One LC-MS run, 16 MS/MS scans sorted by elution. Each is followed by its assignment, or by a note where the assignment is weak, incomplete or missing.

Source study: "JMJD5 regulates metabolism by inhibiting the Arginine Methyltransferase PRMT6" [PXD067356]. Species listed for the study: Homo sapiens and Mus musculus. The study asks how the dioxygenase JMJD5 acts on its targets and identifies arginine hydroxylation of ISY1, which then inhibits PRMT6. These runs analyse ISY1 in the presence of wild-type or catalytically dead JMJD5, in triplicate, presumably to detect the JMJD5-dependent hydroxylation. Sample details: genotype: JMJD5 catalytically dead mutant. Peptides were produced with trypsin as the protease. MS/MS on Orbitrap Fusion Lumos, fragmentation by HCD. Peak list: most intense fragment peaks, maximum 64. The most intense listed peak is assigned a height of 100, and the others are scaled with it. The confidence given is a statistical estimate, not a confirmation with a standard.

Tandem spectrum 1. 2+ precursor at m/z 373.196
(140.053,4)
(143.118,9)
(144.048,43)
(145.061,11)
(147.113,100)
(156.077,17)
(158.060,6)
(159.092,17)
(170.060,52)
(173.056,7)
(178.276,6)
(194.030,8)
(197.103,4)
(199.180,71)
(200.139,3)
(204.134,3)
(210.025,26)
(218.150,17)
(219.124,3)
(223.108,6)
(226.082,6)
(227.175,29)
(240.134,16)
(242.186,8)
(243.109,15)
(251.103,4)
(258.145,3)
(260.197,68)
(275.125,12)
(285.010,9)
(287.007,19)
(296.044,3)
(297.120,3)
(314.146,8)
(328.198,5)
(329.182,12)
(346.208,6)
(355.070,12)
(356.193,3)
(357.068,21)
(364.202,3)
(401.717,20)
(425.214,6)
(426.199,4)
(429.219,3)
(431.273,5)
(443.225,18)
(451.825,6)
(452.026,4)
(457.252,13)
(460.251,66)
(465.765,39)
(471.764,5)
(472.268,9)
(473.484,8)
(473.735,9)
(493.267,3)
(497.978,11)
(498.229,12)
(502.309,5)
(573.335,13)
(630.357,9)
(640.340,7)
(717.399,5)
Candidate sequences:
1. DGLNQAK, 0.99
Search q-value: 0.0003
Measured neutral mass: 744.377 Da
What each peak is:
147.113  y1
460.251  y4
443.225  y4-17
218.150  y2
573.335  y5
329.182  y3-17
145.061  a2
630.357  y6
314.146  int(NQA)
173.056  b2
346.208  y3
328.198  y3-18
200.139  y2-18
356.193  int(LNQ)
258.145  a3

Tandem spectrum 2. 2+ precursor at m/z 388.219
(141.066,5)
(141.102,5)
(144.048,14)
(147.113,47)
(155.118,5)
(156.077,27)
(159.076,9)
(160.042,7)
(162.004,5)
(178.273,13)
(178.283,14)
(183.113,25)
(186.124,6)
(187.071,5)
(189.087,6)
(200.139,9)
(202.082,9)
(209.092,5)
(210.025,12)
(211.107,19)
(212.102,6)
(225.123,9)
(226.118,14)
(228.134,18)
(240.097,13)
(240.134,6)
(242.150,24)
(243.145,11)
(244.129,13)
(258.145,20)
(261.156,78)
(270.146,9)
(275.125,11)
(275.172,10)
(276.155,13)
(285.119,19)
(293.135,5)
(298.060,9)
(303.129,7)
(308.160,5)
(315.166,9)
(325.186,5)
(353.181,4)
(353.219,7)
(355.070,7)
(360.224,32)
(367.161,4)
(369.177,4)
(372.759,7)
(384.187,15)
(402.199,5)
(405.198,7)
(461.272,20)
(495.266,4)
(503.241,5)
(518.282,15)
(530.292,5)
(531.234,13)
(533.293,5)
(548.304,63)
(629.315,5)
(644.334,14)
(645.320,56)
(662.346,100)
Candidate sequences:
1. INSTVNK, 0.99
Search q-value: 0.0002
Measured neutral mass: 774.423 Da
What each peak is:
662.346  y6
261.156  y2
548.304  y5
645.320  y6-17
147.113  y1
360.224  y3
461.272  y4
211.107  b2-17
285.119  int(NST-18)
228.134  b2
644.334  y6-18
244.129  y2-17
243.145  y2-18
202.082  int(NS)
315.166  b3
200.139  a2
303.129  int(NST)
189.087  int(ST)
530.292  y5-18
402.199  int(NSTV)

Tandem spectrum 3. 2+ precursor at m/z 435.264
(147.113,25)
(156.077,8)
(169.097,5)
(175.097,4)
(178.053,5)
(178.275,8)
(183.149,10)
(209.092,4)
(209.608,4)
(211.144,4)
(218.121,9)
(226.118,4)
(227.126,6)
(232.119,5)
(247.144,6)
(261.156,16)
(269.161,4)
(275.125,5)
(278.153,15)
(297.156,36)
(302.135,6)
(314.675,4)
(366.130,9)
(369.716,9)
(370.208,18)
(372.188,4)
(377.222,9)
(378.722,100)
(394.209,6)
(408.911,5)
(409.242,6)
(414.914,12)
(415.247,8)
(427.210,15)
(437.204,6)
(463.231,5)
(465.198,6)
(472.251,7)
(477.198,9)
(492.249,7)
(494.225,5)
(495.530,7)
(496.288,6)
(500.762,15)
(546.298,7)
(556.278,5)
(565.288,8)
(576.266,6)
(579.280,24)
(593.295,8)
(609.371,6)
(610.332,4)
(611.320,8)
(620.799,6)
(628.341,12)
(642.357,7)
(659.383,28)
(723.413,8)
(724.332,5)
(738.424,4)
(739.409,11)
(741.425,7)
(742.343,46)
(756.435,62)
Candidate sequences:
1. LPLRENK, 0.99
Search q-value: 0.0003
Measured neutral mass: 868.513 Da
What each peak is:
378.722  y6(2+)
756.435  y6
659.383  y5
147.113  y1
370.208  y6-17(2+)
261.156  y2
739.409  y6-17
183.149  a2
369.716  y6-18(2+)
723.413  b6
642.357  y5-17
546.298  y4
609.371  b5
496.288  int(PLRE)
738.424  y6-18
211.144  b2
610.332  int(PLREN)
372.188  y3-18
Probably mixed in: KYSDVMK [z=2] - y2 278.153, y3 377.222, y4 492.249, b4 494.225, y5 579.280, b5 593.295, b6 724.332, y6 742.343

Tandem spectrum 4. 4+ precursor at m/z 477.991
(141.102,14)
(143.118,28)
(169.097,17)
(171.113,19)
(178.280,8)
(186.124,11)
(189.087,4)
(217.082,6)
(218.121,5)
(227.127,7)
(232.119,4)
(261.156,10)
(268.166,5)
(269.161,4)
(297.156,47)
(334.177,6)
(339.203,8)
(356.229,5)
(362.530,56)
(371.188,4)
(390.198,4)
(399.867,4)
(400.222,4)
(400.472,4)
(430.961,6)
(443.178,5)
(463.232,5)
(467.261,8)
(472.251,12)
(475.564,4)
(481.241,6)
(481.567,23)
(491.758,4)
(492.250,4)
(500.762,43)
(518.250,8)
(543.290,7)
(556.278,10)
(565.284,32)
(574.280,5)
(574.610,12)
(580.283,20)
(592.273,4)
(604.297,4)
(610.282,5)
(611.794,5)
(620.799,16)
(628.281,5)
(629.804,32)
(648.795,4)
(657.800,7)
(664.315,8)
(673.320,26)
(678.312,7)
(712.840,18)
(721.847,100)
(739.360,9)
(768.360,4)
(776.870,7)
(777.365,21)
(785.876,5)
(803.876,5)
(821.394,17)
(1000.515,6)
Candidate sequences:
1. VAPAQPSEEGPGRKDENK, 0.99
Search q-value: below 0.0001
Measured neutral mass: 1907.935 Da
What each peak is:
721.847  y13(2+)
297.156  int(PAQ)
500.762  y9(2+)
629.804  y11(2+)
565.284  y10(2+)
143.118  a2
673.320  y12(2+)
481.567  y13(3+)
777.365  y14-17(2+)
580.283  y16(3+)
171.113  b2
712.840  y13-18(2+)
821.394  y15(2+)
169.097  int(AP)
620.799  y11-18(2+)
141.102  int(AP-28)
472.251  y8(2+)
556.278  y10-18(2+)
261.156  y2
664.315  y12-18(2+)
467.261  b5
339.203  b4
776.870  y14-18(2+)
1000.515  y9
217.082  int(SE)
481.241  int(PAQPS)
334.177  y9(3+)
785.876  y14(2+)
610.282  int(PAQPSE)
443.178  int(PSEE)
268.166  b3
189.087  int(SE-28)
492.250  y9-17(2+)
390.198  y3
491.758  y9-18(2+)

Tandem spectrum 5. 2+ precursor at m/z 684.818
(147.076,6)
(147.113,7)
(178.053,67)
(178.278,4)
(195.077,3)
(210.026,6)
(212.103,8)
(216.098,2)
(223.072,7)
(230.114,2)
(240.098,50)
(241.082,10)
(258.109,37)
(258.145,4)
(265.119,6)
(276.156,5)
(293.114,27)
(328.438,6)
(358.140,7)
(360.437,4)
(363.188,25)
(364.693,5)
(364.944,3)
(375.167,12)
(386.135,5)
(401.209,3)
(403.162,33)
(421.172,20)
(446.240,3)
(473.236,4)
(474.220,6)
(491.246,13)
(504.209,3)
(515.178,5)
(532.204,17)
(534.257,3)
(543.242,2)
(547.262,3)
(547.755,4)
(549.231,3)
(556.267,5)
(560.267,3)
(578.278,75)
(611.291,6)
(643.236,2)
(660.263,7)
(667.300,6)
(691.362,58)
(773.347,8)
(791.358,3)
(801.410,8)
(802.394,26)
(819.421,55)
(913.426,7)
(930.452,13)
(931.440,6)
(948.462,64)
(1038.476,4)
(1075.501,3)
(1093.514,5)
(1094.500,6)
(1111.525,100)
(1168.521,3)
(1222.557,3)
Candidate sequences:
1. EQYEQLSQSEK, 0.99
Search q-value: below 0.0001
Measured neutral mass: 1367.621 Da
What each peak is:
1111.525  y9
578.278  y5
948.462  y8
691.362  y6
819.421  y7
240.098  b2-18
258.109  b2
403.162  b3-18
293.114  int(YE)
802.394  y7-17
363.188  y3
421.172  b3
532.204  b4-18
930.452  y8-18
491.246  y4
241.082  b2-17
801.410  y7-18
773.347  b6-18
147.113  y1
660.263  b5-18
265.119  int(YE-28)
474.220  y4-17
931.440  y8-17
1094.500  y9-17
611.291  y10-18(2+)
1093.514  y9-18
276.156  y2
556.267  y9(2+)
473.236  y4-18
258.145  y2-18
547.755  y9-17(2+)
1222.557  y10-17
560.267  y5-18
549.231  int(QYEQ)
791.358  b6
401.209  y7-18(2+)
534.257  int(YEQL)
547.262  y9-18(2+)
216.098  int(SQ)
230.114  a2

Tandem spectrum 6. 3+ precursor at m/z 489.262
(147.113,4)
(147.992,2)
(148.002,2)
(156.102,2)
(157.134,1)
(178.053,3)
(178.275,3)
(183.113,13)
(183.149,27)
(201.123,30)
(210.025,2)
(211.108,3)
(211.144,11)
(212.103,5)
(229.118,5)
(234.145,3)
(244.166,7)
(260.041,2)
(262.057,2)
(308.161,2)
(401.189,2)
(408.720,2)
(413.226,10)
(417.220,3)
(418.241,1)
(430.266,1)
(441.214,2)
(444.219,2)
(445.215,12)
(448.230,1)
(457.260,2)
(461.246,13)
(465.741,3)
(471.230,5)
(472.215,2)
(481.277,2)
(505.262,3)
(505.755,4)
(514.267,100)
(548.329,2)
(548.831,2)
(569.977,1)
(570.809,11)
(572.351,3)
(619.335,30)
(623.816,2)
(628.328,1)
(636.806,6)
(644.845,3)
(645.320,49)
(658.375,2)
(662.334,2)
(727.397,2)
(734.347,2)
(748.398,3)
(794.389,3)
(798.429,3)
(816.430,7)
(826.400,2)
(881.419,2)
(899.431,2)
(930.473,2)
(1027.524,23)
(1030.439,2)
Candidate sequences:
1. EVPLPNPRNSQSK, 0.99
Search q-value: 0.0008
Measured neutral mass: 1464.764 Da
What each peak is:
514.267  y9(2+)
201.123  a2
619.335  y11(2+)
183.149  int(PL-28)
1027.524  y9
211.144  int(PL)
570.809  y10(2+)
413.226  y11(3+)
816.430  y7
229.118  b2
212.103  int(PN)
147.113  y1
505.755  y9-17(2+)
465.741  y8(2+)
505.262  y9-18(2+)
234.145  y2
211.108  b2-18
408.720  y7(2+)
930.473  y8
308.161  b3-18

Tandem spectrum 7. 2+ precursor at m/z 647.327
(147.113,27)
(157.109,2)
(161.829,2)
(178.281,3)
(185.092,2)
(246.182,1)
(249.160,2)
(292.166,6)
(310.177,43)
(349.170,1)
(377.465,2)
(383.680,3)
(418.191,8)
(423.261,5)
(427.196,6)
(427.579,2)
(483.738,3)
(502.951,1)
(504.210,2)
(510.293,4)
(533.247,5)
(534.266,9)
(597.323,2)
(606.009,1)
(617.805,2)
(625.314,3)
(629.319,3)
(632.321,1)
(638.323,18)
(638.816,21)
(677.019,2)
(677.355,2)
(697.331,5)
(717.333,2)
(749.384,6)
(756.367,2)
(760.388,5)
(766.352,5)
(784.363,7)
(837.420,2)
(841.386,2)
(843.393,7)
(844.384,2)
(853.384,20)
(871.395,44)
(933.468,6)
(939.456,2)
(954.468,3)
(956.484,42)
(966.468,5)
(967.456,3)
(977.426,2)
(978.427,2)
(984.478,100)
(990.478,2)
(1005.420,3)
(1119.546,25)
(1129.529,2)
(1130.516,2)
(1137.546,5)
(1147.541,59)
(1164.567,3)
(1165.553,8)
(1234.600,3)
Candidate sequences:
1. RFTEYSSLYK, 0.99
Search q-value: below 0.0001
Measured neutral mass: 1292.639 Da
What each peak is:
984.478  b8
1147.541  b9
871.395  b7
310.177  y2
956.484  a8
147.113  y1
1119.546  a9
638.816  p-17(2+)
853.384  b7-18
638.323  p-18(2+)
534.266  b4
784.363  b6
292.166  y2-18
427.196  b7-18(2+)
697.331  b5
1137.546  y9
423.261  y3
966.468  b8-18
766.352  b6-18
760.388  y6
510.293  y4
483.738  b8-18(2+)
967.456  b8-17
383.680  b6-18(2+)
597.323  y5
990.478  y8
1129.529  b9-18
1130.516  b9-17
756.367  a6
349.170  b5(2+)
Probably mixed in: RFNDPSGC[Carbamidomethyl]APSPGAYDVK [z=3] - y2 246.182, b4 533.247, b6 717.333, y7 749.384, y9 933.468, b9 1005.420

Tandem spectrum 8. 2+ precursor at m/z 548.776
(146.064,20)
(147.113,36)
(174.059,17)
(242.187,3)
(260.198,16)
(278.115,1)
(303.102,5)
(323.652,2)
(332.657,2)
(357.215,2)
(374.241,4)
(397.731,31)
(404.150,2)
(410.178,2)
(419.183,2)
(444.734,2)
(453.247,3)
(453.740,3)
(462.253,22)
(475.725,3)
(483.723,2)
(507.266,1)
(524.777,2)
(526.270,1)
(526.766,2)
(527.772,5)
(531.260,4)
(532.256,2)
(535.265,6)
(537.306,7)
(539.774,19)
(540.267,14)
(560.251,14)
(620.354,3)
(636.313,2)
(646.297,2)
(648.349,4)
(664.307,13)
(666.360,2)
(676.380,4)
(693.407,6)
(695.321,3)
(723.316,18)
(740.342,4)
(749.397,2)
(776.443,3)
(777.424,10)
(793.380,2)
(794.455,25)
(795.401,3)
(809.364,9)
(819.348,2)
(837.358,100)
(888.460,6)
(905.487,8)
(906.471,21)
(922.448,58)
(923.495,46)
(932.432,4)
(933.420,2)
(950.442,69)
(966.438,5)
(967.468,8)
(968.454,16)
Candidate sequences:
1. [Acetyl]-METRYNLK, 0.99
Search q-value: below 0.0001
Measured neutral mass: 1095.537 Da
What each peak is:
837.358  b6
950.442  b7
922.448  a7
923.495  y7
147.113  y1
397.731  y6(2+)
794.455  y6
462.253  y7(2+)
906.471  y7-17
146.064  a1
539.774  p-18(2+)
723.316  b5
174.059  b1
260.198  y2
540.267  p-17(2+)
560.251  b4
777.424  y6-17
809.364  a6
905.487  y7-18
537.306  y4
535.265  int(TRYN)
693.407  y5
303.102  b2
374.241  y3
676.380  y5-17
932.432  b7-18
695.321  a5
475.725  b7(2+)
453.247  y7-18(2+)
776.443  y6-18
453.740  y7-17(2+)
242.187  y2-18
819.348  b6-18
419.183  b6(2+)
357.215  y3-17
410.178  b6-18(2+)
933.420  b7-17
532.256  a4
404.150  b3
278.115  int(YN)

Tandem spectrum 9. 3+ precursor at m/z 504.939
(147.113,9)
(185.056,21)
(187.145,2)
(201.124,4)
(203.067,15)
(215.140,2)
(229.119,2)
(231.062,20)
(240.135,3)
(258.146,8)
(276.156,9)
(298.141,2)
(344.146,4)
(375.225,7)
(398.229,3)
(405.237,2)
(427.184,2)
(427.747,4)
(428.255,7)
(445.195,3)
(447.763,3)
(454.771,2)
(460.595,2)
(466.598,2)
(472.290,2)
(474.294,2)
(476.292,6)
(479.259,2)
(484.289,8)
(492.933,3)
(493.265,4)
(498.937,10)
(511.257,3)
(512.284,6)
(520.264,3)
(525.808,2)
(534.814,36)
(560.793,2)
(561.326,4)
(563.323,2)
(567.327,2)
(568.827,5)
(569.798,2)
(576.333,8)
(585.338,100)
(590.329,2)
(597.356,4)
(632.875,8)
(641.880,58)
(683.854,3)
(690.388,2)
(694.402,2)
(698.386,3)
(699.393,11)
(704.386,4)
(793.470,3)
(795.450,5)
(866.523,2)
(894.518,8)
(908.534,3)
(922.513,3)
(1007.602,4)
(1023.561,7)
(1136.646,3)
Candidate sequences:
1. DDLTTIRHSVVEK, 0.99
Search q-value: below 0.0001
Measured neutral mass: 1511.795 Da
What each peak is:
585.338  y10(2+)
641.880  y11(2+)
534.814  y9(2+)
231.062  b2
203.067  a2
699.393  y12(2+)
498.937  p-18(3+)
147.113  y1
276.156  y2
576.333  y10-18(2+)
258.146  y2-18
632.875  y11-18(2+)
484.289  y8(2+)
375.225  y3
428.255  y11(3+)
344.146  b3
201.124  int(DL-28)
561.326  y5
427.747  y7(2+)
698.386  y6
520.264  b9(2+)
511.257  b9-18(2+)
683.854  b12(2+)
445.195  b4
525.808  y9-18(2+)
427.184  b4-18
466.598  y12(3+)
474.294  y4
560.793  b10-18(2+)
187.145  int(LT-28)
569.798  b10(2+)
690.388  y12-18(2+)
229.119  int(DL)
472.290  int(TTIR)
215.140  int(LT)

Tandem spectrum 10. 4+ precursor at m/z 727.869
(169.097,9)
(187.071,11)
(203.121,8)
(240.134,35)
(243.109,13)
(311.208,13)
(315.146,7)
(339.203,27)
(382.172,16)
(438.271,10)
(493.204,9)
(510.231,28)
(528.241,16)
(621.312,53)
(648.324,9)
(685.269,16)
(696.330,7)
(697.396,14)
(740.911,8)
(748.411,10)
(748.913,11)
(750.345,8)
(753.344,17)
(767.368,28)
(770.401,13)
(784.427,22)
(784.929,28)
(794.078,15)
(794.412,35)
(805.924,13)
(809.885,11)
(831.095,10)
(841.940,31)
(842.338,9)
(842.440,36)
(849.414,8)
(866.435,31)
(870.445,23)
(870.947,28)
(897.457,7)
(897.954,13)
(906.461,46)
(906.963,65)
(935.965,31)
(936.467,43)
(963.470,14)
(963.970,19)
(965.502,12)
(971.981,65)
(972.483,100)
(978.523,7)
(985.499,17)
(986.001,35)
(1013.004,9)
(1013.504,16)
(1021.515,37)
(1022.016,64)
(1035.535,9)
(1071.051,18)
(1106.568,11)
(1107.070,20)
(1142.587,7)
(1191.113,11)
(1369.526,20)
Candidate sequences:
1. EGVNQPAAVVMEDSSPH[Oxidation]EALRC[Carbamidomethyl]RVIK, 0.60
2. EGVNQPAAVVMEDSSP[Oxidation]HEALRC[Carbamidomethyl]RVIK, 0.25
3. other, 0.15
The fragments leave the site open.
Measured neutral mass: 2907.447 Da
What each peak is (top candidate):
972.483  y16(2+)
906.963  y15(2+)
1022.016  y17(2+)
842.440  y14(2+)
240.134  int(PAA)
794.412  y21(3+)
866.435  b9
767.368  b8
784.929  y13(2+)
510.231  b5-18
339.203  int(PAAV)
1107.070  y19(2+)
963.970  y16-17(2+)
528.241  b5
1013.504  y17-17(2+)
382.172  b4-18
963.470  y16-18(2+)
243.109  int(NQ)
897.954  y15-18(2+)
965.502  b10
1191.113  y21(2+)
187.071  b2
438.271  int(PAAVV)
169.097  int(PA)
1013.004  y17-18(2+)
750.345  b8-17
849.414  b9-17
1142.587  y20(2+)
696.330  b7

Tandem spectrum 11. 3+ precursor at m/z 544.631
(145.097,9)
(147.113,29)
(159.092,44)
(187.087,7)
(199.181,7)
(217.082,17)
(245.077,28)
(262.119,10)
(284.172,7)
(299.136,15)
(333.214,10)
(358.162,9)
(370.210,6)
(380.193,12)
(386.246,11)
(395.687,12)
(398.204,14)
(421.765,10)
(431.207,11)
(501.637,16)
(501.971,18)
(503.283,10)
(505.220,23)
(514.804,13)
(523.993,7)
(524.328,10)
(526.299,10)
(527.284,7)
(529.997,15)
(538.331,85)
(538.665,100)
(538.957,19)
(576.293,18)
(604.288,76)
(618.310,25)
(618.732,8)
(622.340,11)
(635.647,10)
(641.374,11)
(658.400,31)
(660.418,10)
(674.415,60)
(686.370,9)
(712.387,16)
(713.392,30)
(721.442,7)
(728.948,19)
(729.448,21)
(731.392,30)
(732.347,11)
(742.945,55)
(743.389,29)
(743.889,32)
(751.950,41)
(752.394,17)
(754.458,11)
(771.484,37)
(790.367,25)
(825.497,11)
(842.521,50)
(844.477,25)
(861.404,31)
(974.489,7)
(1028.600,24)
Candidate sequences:
1. RTC[Carbamidomethyl]SVWALLRAGNK, 0.99
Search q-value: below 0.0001
Measured neutral mass: 1630.871 Da
What each peak is:
604.288  b5
842.521  y8
159.092  imm. W
771.484  y7
743.889  b13(2+) M+1
658.400  y6
861.404  b7
147.113  y1
743.389  b13(2+)
790.367  b6
1028.600  y9
505.220  b4
538.957  p-17(3+)
576.293  a5
514.804  y9(2+)
395.687  b6(2+)
622.340  b10(2+)
825.497  y8-17
431.207  b7(2+)
754.458  y7-17
641.374  y6-17
386.246  y7(2+)
421.765  y8(2+)
686.370  b12(2+)
974.489  b8

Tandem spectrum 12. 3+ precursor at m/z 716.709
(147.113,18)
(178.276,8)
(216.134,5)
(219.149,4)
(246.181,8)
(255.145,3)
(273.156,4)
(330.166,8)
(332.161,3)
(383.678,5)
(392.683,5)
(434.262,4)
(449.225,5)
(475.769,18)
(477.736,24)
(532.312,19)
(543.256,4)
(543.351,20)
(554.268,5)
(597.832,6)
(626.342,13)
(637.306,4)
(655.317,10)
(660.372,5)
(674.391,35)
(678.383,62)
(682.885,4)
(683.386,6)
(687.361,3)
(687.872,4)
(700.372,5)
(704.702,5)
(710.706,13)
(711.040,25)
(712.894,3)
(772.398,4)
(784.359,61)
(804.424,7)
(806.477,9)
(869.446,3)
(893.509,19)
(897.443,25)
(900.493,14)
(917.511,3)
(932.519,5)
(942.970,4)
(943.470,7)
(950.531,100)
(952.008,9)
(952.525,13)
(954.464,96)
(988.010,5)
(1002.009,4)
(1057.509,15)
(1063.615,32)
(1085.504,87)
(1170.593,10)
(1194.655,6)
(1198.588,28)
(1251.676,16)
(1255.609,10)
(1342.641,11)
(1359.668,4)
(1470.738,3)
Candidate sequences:
1. [Gln->pyro-Glu]-QQRGTTEIGMIGSKPFSTVK, 0.99
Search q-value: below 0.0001
Measured neutral mass: 2147.105 Da
What each peak is:
950.531  y9
954.464  b9
1085.504  b10
678.383  y6
784.359  b7
1063.615  y10
1198.588  b11
711.040  p-17(3+)
897.443  b8
477.736  b9(2+)
893.509  y8
532.312  y10(2+)
147.113  y1
475.769  y9(2+)
1251.676  y12
1057.509  a10
710.706  p-18(3+)
626.342  y12(2+)
1342.641  b13
1170.593  a11
1255.609  b12
655.317  b6
806.477  y7
246.181  y2
943.470  b18-18(2+) M+1
597.832  y11(2+)
1194.655  y11
683.386  y13(2+) M+1
216.134  int(SK)
383.678  b7-18(2+)
660.372  y6-18
554.268  b5
932.519  y9-18
392.683  b7(2+)
449.225  b8(2+)
434.262  y4
682.885  y13(2+)
942.970  b18-18(2+)
543.256  b10(2+)
637.306  b6-18
273.156  int(GSK)
255.145  int(GSK-18)
1470.738  b14
869.446  a8
332.161  int(PFS)

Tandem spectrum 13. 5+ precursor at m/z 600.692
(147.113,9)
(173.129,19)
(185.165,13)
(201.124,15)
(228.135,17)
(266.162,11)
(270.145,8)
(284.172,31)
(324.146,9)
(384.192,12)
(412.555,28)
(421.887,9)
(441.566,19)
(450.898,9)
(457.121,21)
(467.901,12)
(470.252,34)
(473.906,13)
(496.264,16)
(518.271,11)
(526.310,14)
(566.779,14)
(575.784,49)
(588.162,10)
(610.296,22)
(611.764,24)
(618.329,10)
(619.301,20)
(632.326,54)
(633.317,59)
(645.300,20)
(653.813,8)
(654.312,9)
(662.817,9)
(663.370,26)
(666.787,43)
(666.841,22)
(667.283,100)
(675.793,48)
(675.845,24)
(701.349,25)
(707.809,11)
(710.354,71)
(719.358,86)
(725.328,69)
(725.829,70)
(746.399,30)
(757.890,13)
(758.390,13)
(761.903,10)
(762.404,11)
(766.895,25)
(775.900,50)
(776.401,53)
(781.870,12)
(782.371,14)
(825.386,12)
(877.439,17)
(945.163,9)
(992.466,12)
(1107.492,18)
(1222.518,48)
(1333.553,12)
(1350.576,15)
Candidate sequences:
1. RLQQHKDEDLSSLVQDDDMLYWHK, 0.99
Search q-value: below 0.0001
Measured neutral mass: 2998.424 Da
What each peak is:
667.283  y10-17(2+)
719.358  b12(2+)
710.354  b12-18(2+)
725.829  y11(2+) M+1
725.328  y11(2+)
633.317  y4
632.326  b10(2+)
776.401  b13(2+) M+1
775.900  b13(2+)
575.784  b9(2+)
1222.518  y9
675.793  y10(2+)
666.787  y10-18(2+)
470.252  y3
284.172  y2
746.399  y5
663.370  b5
766.895  b13-18(2+)
675.845  b11(2+)
611.764  y9(2+)
666.841  b11-18(2+)
173.129  int(LS-28)
1107.492  y8
228.135  int(VQ)
877.439  y6
201.124  int(LS)
1350.576  y10
566.779  b9-18(2+)
526.310  b4
782.371  y12(2+) M+1
781.870  y12(2+)
825.386  y13(2+)
992.466  y7
1333.553  y10-17
384.192  b9(3+)
518.271  b8(2+)
266.162  y2-18
147.113  y1
450.898  b11(3+)
421.887  b10(3+)
324.146  int(WH)

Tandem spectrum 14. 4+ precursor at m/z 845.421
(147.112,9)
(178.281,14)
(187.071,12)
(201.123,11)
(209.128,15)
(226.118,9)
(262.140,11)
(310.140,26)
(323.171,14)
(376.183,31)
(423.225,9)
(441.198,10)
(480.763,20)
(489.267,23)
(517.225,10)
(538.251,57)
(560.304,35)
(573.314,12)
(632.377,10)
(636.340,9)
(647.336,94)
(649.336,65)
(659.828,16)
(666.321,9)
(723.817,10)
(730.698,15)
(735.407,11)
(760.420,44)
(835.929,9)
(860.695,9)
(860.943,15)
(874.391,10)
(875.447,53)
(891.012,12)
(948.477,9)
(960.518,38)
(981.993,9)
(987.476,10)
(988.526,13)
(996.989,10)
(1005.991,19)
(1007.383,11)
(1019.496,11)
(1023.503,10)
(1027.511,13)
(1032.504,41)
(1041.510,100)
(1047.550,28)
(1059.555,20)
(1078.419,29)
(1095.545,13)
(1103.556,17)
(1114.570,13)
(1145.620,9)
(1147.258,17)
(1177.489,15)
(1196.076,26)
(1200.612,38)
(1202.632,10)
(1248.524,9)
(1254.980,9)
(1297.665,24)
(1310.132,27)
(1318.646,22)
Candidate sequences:
1. ADSSGVGKGDLQSTLLEGHGTAPPDLDLSAINDK, 0.99
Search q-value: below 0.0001
Measured neutral mass: 3377.655 Da
What each peak is:
1041.510  b22(2+)
647.336  y6
649.336  y12(2+)
538.251  int(PPDLD)
875.447  y8
760.420  y7
1032.504  b22-18(2+)
1200.612  y11
560.304  y5
376.183  y3
1310.132  b27(2+)
1196.076  b25(2+)
310.140  int(PPD)
1297.665  y12
489.267  y4
1005.991  b21(2+)
1103.556  y10
988.526  y9
187.071  b2
201.123  int(LS)
262.140  y2
517.225  b6
874.391  b10
996.989  b21-18(2+)
987.476  b11
441.198  int(PDLD)
147.112  y1
423.225  int(PPDL)
981.993  y19(2+)

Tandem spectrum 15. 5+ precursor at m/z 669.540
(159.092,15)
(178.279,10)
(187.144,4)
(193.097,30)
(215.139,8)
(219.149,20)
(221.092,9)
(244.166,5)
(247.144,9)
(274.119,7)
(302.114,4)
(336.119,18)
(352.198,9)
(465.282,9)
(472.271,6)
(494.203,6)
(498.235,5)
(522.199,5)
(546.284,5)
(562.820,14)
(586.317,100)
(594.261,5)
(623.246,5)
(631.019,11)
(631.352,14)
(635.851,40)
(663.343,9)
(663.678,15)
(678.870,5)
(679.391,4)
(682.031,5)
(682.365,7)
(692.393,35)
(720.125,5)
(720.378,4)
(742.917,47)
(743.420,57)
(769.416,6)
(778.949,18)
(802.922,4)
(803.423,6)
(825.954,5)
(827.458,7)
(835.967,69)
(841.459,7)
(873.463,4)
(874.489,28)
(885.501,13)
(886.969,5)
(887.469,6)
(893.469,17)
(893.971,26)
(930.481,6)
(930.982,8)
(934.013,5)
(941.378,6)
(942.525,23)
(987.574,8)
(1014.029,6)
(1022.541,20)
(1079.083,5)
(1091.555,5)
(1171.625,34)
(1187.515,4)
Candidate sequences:
1. VFETEHGVC[Carbamidomethyl]QLC[Carbamidomethyl]NVNAQELFLRLRDAPK, 0.90
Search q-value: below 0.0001
Measured neutral mass: 3342.664 Da
What each peak is:
835.967  y14(2+)
942.525  y16(2+)
1022.541  y17(2+)
219.149  a2
778.949  y13(2+)
885.501  y15(2+)
247.144  b2
827.458  y14-17(2+)
682.365  y17(3+) M+1
1014.029  y17-17(2+)
244.166  y2
934.013  y16-17(2+)
1079.083  y18(2+)
594.261  b10(2+)
682.031  y17(3+)
1187.515  b10

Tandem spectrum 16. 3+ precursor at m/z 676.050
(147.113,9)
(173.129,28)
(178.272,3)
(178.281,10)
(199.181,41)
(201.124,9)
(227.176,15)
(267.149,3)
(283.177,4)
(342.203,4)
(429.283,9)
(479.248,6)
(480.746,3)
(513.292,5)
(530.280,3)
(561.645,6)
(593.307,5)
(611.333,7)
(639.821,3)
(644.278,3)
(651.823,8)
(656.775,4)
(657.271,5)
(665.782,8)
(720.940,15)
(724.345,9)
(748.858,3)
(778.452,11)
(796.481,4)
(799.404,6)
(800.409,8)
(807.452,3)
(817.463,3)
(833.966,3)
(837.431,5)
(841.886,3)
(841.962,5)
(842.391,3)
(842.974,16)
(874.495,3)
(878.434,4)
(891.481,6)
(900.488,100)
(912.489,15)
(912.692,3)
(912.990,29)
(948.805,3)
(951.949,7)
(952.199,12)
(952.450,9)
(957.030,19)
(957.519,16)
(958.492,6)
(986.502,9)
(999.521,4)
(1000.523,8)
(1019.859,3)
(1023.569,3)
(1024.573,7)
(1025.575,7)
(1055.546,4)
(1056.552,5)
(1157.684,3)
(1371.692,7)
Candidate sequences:
1. IIDEDGLLNLIRTMPGKK, 0.99
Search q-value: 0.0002
Measured neutral mass: 2025.128 Da
What each peak is:
900.488  y16(2+)
199.181  a2
957.030  y17(2+)
842.974  y15(2+)
720.940  y13(2+)
227.176  b2
778.452  y14(2+)
429.283  y4
147.113  y1
891.481  y16-18(2+)
283.177  int(PGK)
342.203  b3
833.966  y15-18(2+)
1157.684  y10